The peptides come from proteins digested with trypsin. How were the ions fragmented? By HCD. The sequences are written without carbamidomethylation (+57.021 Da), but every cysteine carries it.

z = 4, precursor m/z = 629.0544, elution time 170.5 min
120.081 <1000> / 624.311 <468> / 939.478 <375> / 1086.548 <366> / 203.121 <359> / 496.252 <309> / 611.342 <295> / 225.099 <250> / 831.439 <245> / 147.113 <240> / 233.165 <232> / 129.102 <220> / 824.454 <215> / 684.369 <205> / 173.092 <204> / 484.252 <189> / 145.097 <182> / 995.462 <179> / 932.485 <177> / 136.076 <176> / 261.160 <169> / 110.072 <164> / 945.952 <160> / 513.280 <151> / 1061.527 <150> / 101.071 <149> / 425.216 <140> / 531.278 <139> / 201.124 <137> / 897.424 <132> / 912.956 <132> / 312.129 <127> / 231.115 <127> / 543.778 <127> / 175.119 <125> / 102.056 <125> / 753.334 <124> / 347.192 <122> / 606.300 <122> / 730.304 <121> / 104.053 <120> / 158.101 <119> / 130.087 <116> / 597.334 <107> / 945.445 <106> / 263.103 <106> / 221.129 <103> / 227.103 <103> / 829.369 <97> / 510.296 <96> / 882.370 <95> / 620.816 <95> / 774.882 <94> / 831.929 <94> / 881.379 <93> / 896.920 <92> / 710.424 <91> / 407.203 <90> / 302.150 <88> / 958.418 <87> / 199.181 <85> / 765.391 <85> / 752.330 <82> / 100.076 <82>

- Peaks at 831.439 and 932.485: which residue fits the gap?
  gap=101.046; residue=threonine (T); residue mass=101.048

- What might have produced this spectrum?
  SHSLAQPPEFDSGVETFSIHAEK
Conf.: firm

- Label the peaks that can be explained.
  imm F = 120.081, b6 = 624.311, b5 = 496.252, b2 = 225.099, y7 = 831.439, y1 = 147.113, y1-H2O = 129.102, y6 = 684.369, y4 = 484.252, y8 = 932.485, imm H = 110.072, y17 2+ isotope = 945.952, y9 = 1061.527, imm Q = 101.071, b4 = 425.216, internal SL = 201.124, y16 2+ isotope = 897.424, b3 = 312.129, imm E = 102.056, y3 = 347.192, b6-H2O = 606.300, y1-NH3 = 130.087, y5 = 597.334, y17 2+ = 945.445, internal FD = 263.103, internal PE = 227.103, y16 2+ = 896.920, b4-H2O = 407.203

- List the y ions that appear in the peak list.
  y1, y3, y4, y5, y6, y7, y8, y9, y16 and y17.

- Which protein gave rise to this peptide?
  Tight junction protein 1 (TJP1, Q07157), residues 1577 to 1599.

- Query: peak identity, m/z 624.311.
  That peak, m/z 624.311, is b6: the first 6 residues (SHSLAQ), charge 1+.

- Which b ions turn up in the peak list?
  b2, b3, b4, b5 and b6.